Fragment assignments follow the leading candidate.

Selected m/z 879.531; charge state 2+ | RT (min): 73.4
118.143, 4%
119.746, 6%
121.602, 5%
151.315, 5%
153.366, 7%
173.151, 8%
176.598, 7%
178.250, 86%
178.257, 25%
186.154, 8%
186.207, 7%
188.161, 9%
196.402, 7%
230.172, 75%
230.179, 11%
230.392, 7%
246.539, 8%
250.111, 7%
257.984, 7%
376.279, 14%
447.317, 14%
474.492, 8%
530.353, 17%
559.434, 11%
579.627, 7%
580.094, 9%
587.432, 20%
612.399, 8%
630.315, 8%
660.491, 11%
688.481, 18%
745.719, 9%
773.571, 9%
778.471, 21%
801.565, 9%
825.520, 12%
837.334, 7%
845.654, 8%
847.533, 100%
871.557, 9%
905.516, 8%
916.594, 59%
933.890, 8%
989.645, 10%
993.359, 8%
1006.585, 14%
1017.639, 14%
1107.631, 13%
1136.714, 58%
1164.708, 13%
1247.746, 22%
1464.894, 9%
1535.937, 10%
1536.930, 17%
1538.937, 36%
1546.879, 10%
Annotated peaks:
mz,ion
230.172,intact tag
376.279,y1
447.317,y2
530.353,y3-CH4SO
559.434,a1
587.432,b1
660.491,a2
688.481,b2
773.571,a3
778.471,y5-CH4SO
801.565,b3
847.533,parent-CH4SO++
916.594,b4
989.645,a5
1006.585,y7-CH4SO
1017.639,b5
1107.631,y8-CH4SO
1136.714,a6
1164.708,b6
1247.746,b7-CH4SO
Candidate: (+229.16)-K(+229.16)TIDTFM(+15.99)AK(+229.16) (secure, 99%)
PTMs: a TMT 6/10/11-plex tag on the N-terminus, a TMT 6/10/11-plex tag on K1, oxidation on M7 and a TMT 6/10/11-plex tag on K9; Intensity explained: 56%; Bond coverage: 8 of 8; Protein's organism: Desulfitobacterium hafniense

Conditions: The sample was taken from Desulfitobacterium hafniense DCB-2. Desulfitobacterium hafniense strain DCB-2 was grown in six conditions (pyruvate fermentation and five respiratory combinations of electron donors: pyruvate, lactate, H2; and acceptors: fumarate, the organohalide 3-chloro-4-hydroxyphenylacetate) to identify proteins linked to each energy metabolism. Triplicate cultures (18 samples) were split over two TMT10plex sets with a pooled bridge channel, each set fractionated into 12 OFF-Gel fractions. Sample conditions: strain: DCB-2; material: cells; extract: OFF-Gel peptide fraction; fraction: 11. Protease: trypsin. Instrument used: Orbitrap Fusion Lumos. Fragmentation used: HCD.